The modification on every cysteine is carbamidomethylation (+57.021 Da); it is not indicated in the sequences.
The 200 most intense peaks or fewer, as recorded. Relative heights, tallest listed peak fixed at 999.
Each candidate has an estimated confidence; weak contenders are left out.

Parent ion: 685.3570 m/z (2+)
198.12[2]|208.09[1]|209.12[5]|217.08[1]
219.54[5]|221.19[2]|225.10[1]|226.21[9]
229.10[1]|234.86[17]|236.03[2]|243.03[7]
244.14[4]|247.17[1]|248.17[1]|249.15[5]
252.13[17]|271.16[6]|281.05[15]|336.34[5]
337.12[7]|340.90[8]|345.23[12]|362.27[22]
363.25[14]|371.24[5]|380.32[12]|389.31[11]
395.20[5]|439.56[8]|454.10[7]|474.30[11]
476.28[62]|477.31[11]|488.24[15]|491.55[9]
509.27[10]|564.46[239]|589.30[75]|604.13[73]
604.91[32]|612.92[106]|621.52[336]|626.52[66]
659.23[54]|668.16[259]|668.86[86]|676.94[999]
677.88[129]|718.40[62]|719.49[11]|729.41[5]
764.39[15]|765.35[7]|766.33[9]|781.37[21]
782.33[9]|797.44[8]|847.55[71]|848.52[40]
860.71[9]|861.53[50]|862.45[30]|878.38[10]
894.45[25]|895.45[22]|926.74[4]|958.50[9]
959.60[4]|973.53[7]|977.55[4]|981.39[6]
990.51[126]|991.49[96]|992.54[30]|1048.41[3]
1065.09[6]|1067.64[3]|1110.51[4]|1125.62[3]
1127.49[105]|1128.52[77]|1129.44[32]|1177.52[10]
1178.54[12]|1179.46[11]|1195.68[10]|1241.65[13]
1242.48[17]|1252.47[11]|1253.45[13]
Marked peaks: [(362.27, "b3-H2O"), (476.28, "y4"), (477.31, "y4 iso1"), (564.46, "y9++"), (589.30, "y5"), (621.52, "y10++"), (718.40, "y6"), (719.49, "y6 iso1"), (781.37, "b6"), (782.33, "b6 iso1"), (861.53, "y7"), (862.45, "y7 iso1"), (894.45, "b7"), (990.51, "y8"), (991.49, "y8 iso1"), (1127.49, "y9"), (1128.52, "y9 iso1")]
Top hit: KNHEE[Methyl]EISTLR - low; alternatively KNHE[Methyl]EEISTLR - low
The peaks do not settle the modification site.
From protein: Keratin, type I cytoskeletal 19 (KRT19, P08727)
Residues: 216-226
Taxon: Homo sapiens
Observed mass: 1368.699 Da

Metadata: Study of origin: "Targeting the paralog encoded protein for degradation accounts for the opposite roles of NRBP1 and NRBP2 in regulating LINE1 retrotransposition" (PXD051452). Sampled organism(s): Homo sapiens. The study asks how the paralogous pseudokinases NRBP1 and NRBP2 regulate LINE1 retrotransposition. Endogenous NRBP1/2 was immunoprecipitated from MCF-7 cells with an antibody recognising both proteins and compared with a normal rabbit IgG control, in three replicates, to define the interactome. Conditions of this sample: strain: MCF-7; material: cells; extract: immunoprecipitate, in-gel trypsin digest. Cleaved with trypsin. Fragment masses are of low resolution, good to about 0.5 m/z.